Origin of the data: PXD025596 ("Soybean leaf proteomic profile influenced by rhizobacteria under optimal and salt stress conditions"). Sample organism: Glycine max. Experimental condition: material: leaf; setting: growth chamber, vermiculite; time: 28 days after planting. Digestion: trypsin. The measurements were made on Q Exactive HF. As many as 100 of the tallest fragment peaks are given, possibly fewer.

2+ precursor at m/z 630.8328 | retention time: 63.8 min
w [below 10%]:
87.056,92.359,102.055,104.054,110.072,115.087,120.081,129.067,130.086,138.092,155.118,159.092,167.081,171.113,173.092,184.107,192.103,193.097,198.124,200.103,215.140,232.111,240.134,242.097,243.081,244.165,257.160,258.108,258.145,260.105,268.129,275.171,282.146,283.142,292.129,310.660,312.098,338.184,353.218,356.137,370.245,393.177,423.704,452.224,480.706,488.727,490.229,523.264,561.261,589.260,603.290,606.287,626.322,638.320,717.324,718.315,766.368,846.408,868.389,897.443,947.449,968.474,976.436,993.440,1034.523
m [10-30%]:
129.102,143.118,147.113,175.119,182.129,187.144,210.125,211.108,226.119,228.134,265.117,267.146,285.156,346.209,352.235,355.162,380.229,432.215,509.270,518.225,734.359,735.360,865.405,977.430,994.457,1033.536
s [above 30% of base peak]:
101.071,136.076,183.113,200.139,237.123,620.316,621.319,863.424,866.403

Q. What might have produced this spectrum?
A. QVGLPQEYAQK
Estimated confidence: confident

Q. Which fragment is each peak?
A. {"101.071": "a1", "102.055": "Imm-E", "129.102": "y1-H2O", "130.086": "y1-NH3", "136.076": "Imm-Y", "147.113": "y1", "200.139": "a2", "210.125": "b2-H2O", "211.108": "b2-NH3", "228.134": "b2", "257.160": "a3", "258.145": "y2-NH3", "267.146": "b3-H2O", "268.129": "b3-NH3", "275.171": "y2", "285.156": "b3", "310.660": "y5-H2O(2+)", "346.209": "y3", "355.162": "internal PQE", "380.229": "b4-H2O", "423.704": "y7-NH3(2+)", "432.215": "y7(2+)", "509.270": "y4", "518.225": "internal PQEY", "589.260": "internal PQEYA", "638.320": "y5", "717.324": "internal PQEYAQ", "735.360": "b7-NH3", "766.368": "y6", "846.408": "y7-NH3", "863.424": "y7", "897.443": "b8-H2O", "968.474": "b9-H2O", "1033.536": "y9"}
Further peaks fit a co-eluting peptide: TYQMNPANYR (2+), giving y1 175.119, b2 265.117, y2 338.184, b3 393.177, y3 452.224, y4 523.264, y5 620.316, y6 734.359